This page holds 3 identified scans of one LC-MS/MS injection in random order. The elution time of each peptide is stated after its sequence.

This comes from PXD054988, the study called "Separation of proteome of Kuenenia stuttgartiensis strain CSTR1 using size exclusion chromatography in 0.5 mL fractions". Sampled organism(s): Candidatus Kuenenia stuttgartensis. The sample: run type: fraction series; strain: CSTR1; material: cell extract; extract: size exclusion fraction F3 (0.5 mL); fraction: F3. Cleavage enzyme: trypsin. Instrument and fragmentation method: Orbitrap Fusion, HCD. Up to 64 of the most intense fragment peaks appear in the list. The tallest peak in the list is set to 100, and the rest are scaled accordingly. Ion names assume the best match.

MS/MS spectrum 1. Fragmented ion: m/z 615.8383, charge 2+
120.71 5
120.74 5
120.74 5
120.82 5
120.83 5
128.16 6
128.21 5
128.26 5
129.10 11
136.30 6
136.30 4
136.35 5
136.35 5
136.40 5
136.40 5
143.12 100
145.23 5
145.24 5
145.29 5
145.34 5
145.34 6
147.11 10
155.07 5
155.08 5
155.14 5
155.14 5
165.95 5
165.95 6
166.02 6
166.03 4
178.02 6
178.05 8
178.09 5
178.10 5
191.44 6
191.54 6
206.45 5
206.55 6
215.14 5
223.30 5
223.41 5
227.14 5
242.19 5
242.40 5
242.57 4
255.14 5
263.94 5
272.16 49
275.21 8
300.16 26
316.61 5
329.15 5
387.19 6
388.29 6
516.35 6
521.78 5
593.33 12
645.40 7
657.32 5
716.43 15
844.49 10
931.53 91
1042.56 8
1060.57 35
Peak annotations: 147.11: y1 +K, 275.21: y2 +K, 388.29: y3 +L, 516.35: y4 +Q, 645.40: y5 +E, 716.43: y6 +A, 844.49: y7 +Q, 931.53: y8 +S, 1060.57: y9 +E, 300.16: b2 +(+57.02)-LE, 387.19: b3 +S, 129.10: y1-H2O, 1042.56: y9-H2O, 521.78: y9-H2O 2+, 143.12: a1, 272.16: a2, 242.19: int(LK), 329.15: int(QAE)
Possible peptides: {"(+57.02)-LESQAEQLKK": 0.85}
Eluted at 13.5 min

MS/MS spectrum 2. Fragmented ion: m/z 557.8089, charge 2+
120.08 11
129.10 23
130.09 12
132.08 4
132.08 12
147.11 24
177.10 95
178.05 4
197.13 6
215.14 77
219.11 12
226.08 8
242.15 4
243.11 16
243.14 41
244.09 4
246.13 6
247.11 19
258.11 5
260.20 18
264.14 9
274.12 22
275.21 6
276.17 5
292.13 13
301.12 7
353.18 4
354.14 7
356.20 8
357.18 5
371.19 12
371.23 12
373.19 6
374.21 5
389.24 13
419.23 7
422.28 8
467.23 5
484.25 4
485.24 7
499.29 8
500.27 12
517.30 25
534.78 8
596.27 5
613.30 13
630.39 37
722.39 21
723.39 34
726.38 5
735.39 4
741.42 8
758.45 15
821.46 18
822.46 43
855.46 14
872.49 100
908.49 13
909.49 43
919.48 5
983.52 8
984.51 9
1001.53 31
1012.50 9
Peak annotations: 147.11: y1 +K, 260.20: y2 +I, 389.24: y3 +E, 517.30: y4 +Q, 630.39: y5 +L, 758.45: y6 +Q, 872.49: y7 +N, 1001.53: y8 +E, 243.14: b2 +LE, 357.18: b3 +N, 485.24: b4 +Q, 726.38: b6 +LQ, 129.10: y1-H2O, 130.09: y1-NH3, 371.23: y3-H2O, 499.29: y4-H2O, 500.27: y4-NH3, 741.42: y6-NH3, 855.46: y7-NH3, 983.52: y8-H2O, 984.51: y8-NH3, 467.23: b4-H2O, 215.14: a2, 226.08: int(EN-H2O), 242.15: int(QL), 243.11: int(NQ), 244.09: int(EN), 258.11: int(QE), 353.18: int(LQE-H2O), 356.20: int(NQL), 371.19: int(LQE), 484.25: int(NQLQ)
Possible peptides: {"LENQLQEIK": 0.99}
Eluted at 18.6 min

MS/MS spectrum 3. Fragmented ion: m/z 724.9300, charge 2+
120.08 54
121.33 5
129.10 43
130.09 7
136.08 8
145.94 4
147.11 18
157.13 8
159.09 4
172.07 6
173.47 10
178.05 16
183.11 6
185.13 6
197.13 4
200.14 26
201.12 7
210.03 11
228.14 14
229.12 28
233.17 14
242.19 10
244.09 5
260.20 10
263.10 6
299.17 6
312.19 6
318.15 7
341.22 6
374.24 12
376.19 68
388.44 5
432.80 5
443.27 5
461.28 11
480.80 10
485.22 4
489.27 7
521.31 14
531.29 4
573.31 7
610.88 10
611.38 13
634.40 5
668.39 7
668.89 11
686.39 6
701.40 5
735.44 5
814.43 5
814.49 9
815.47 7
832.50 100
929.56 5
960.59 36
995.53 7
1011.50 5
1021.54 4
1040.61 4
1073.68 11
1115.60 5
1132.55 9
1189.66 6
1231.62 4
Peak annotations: 147.11: y1 +K, 260.20: y2 +L, 374.24: y3 +N, 521.31: y4 +F, 634.40: y5 +I, 735.44: y6 +T, 832.50: y7 +P, 960.59: y8 +K, 480.80: y8 2+, 1073.68: y9 +I, 610.88: y10 2+ +F, 668.39: y11 2+ +D, 229.12: b2 +ID, 376.19: b3 +F, 489.27: b4 +I, 815.47: b7 +KPT, 1189.66: b10 +IFN, 129.10: y1-H2O, 130.09: y1-NH3, 242.19: y2-H2O, 814.49: y7-H2O, 201.12: a2, 461.28: a4, 200.14: int(NL-CO), 228.14: int(NL), 263.10: int(DF), 312.19: int(PTI), 573.31: int(PTIFN), 686.39: int(PTIFNL), 120.08: F immonium, 611.38: y10 2+ M+1, 668.89: y11 2+ M+1
Possible peptides: {"IDFIKPTIFNLK": 0.99}
Eluted at 29.5 min